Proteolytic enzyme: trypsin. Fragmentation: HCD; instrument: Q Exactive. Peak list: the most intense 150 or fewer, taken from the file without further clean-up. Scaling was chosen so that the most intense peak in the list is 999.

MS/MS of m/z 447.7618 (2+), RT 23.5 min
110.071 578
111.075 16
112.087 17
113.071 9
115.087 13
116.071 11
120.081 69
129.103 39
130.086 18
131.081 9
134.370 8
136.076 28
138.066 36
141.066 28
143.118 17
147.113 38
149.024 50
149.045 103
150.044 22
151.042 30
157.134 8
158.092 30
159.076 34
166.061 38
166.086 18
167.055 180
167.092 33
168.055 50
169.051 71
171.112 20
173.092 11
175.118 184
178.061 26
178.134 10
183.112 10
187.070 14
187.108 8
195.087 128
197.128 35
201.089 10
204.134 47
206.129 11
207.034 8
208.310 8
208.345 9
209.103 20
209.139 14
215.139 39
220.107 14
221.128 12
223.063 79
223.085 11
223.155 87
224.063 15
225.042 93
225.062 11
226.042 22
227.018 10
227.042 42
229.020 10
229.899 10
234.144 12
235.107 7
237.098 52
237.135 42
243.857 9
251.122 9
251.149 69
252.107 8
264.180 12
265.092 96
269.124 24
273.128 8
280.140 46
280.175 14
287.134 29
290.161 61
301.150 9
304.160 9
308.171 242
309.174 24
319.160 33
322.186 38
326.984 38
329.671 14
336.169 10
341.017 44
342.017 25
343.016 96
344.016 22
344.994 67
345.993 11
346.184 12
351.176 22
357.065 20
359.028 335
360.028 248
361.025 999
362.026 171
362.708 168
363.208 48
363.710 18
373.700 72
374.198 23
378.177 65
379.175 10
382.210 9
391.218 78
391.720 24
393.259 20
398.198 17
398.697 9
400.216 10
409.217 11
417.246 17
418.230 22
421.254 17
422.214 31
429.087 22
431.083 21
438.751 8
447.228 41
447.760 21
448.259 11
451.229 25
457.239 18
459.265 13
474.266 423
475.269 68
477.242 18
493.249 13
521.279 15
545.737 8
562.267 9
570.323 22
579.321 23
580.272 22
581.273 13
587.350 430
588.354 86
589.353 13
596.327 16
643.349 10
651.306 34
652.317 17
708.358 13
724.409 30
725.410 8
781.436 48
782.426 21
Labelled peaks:
mz,ion
175.118,y1
304.160,y2
417.246,y3
474.266,y4
587.350,y5
724.409,y6
362.708,y6 2+
781.436,y7
391.218,y7 2+
171.112,b2
308.171,b3
421.254,b4
158.092,y1-NH3
287.134,y2-NH3
400.216,y3-NH3
457.239,y4-NH3
570.323,y5-NH3
382.210,y7-H2O 2+
290.161,b3-H2O
143.118,a2
280.175,a3
393.259,a4
438.751,precursor-H2O 2+
447.760,precursor 2+
110.071,imm. H
112.087,imm. R-NH3
111.075,imm. H isotope
309.174,b3 isotope
363.208,y6 2+ isotope
363.710,y6 2+ 2nd isotope
391.720,y7 2+ isotope
448.259,precursor 2+ isotope
475.269,y4 isotope
588.354,y5 isotope
589.353,y5 2nd isotope
725.410,y6 isotope
Call: LGHLGLER
Chance of being right: 99%
Modified residues: none | Calculated mass: 893.5083 Da | Error: +0.8 ppm | Cleavages seen: 7 of 7 | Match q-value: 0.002 | Observed mass: 893.509 Da | Specificity: one end was not made by the enzyme | Order not fixed by the main ion series: none